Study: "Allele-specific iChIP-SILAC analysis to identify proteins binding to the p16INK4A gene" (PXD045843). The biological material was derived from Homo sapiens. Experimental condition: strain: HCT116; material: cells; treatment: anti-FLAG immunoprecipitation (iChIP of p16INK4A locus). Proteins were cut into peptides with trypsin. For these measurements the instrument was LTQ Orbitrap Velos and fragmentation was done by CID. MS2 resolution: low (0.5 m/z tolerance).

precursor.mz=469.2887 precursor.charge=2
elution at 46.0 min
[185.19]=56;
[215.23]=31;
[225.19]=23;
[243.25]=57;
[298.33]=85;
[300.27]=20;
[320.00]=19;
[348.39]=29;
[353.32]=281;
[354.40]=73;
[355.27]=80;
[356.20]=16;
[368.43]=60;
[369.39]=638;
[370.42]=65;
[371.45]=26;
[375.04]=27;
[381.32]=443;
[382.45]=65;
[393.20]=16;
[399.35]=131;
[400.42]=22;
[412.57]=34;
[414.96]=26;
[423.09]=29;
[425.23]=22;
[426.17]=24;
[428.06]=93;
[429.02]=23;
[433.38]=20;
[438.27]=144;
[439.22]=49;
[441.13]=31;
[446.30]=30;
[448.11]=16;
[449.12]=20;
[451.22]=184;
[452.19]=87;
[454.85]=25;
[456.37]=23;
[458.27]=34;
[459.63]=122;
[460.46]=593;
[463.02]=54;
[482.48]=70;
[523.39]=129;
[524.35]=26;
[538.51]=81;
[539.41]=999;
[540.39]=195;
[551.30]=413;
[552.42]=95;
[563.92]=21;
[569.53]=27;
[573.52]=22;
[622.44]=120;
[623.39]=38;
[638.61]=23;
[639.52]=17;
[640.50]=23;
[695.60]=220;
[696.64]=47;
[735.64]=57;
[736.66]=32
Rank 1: ELGVGIALR[Label:13C(6)15N(4)]
Probability: 99%
Mods: a heavy SILAC label on R9
Calculated monoisotopic mass: 936.5632 Da
Mass error: -0.4 ppm
Intensity explained: 65%
Bond coverage: 7 of 8
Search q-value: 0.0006
From protein: Fatty acid-binding protein 5 (FABP5, Q01469)
Residues: 25-33
Order taken from the database: E1-L2
Fragment ions:
- 185.19: y1
- 215.23: a2
- 225.19: b2-H2O
- 243.25: b2
- 298.33: y2
- 300.27: b3
- 369.39: y3
- 370.42: y3 isotope
- 381.32: b4-H2O
- 382.45: b4-H2O isotope
- 399.35: b4
- 400.42: b4 isotope
- 438.27: b5-H2O
- 439.22: b5-H2O isotope
- 456.37: b5
- 460.46: p-H2O 2+
- 482.48: y4
- 539.41: y5
- 540.39: y5 isotope
- 569.53: b6
- 622.44: b7-H2O
- 623.39: b7-H2O isotope
- 638.61: y6
- 640.50: b7
- 695.60: y7
- 696.64: y7 isotope
- 735.64: b8-H2O
- 736.66: b8-H2O isotope